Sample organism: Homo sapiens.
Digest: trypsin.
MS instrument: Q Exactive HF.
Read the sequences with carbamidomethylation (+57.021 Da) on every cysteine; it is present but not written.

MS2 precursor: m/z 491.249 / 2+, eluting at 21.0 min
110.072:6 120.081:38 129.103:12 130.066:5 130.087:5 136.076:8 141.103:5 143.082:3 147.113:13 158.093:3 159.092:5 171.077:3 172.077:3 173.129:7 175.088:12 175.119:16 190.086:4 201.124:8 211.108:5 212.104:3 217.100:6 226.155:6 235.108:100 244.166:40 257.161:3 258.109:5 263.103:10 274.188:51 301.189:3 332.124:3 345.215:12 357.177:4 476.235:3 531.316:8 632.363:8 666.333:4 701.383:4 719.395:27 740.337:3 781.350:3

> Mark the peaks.
120.081 is immonium F; 129.103 is y1-H2O; 130.087 is y1-NH3; 147.113 is y1; 173.129 is internal VT-CO; 201.124 is internal VT; 226.155 is y2-H2O; 235.108 is a2; 244.166 is y2; 263.103 is b2; 332.124 is b3-H2O; 345.215 is y3; 531.316 is y5; 632.363 is y6; 701.383 is y7-H2O; 719.395 is y7

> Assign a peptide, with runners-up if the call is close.
DFSTSVTPK
Certainty: 99%

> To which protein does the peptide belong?
Laminin subunit alpha-4 (LAMA4, Q16363), residues 1715 to 1723.

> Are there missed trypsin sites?
None present.